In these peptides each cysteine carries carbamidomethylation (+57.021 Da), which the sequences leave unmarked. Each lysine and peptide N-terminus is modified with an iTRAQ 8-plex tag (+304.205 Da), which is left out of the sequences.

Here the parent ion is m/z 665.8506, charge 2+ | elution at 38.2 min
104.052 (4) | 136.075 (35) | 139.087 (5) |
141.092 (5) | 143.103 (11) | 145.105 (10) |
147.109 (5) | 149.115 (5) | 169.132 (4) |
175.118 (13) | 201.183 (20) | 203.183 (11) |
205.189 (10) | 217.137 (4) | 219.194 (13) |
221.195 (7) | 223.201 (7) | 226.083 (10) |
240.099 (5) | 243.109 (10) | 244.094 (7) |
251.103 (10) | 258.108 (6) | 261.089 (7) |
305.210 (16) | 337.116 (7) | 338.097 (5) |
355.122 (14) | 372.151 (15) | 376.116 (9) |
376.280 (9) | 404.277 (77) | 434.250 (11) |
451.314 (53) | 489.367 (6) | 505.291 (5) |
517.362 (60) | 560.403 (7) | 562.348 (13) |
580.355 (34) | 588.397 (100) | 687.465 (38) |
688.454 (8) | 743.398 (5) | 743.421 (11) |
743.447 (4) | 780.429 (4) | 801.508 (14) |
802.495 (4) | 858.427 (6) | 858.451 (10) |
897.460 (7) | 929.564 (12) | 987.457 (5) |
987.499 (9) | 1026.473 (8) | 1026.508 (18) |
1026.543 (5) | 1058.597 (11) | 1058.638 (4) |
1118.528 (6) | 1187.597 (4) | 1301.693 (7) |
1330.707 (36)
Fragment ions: {"y1 +R": 175.118, "y7": 897.460, "b1 +E": 434.250, "b2 +A": 505.291, "cleaved tag": 305.210}
Peptide call: EAFELFDR
Confidence: 0.90
Also possible: none found
Chemical formula: C54[13C]7H91N14[15N]O18 | Monoisotopic mass: 1329.6872 Da | Error: -0.4 ppm | Explained intensity: 6% | Bonds covered: 3 of 7 | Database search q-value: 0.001 | Protein match: Myosin light polypeptide 6 (MYL6B, A0ABI7ZUQ2) | Species: Felis catus

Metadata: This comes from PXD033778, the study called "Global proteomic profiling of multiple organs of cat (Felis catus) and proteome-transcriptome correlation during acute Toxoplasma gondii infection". Sample: Felis catus. Recorded for this sample: time: 7 days post-infection. Digestion was done with trypsin. Data were collected on TripleTOF 5600.